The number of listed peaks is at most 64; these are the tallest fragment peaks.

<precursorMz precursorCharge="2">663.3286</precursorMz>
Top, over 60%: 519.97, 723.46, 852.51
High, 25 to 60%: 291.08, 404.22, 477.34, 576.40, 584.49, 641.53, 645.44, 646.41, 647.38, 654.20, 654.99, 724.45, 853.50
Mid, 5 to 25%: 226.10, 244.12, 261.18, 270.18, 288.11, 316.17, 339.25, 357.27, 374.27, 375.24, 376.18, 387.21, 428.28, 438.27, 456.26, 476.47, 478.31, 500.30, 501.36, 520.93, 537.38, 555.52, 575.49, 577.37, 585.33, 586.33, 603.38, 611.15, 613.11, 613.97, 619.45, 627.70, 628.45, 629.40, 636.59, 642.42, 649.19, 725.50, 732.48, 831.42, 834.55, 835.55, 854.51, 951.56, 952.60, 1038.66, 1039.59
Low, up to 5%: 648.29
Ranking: none found
Neutral mass: 1324.643 Da

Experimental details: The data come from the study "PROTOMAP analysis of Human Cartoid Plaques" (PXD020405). organism=Homo sapiens. Experimental condition: material: carotid atherosclerotic plaque tissue; clinical group: carotid atherosclerosis; method: SDS-PAGE in-gel tryptic digest, label-free LC-MS/MS; fraction: gel band 1. For digestion, trypsin was used. Fragmentation was carried out by CID. Fragment tolerance: 0.5 m/z.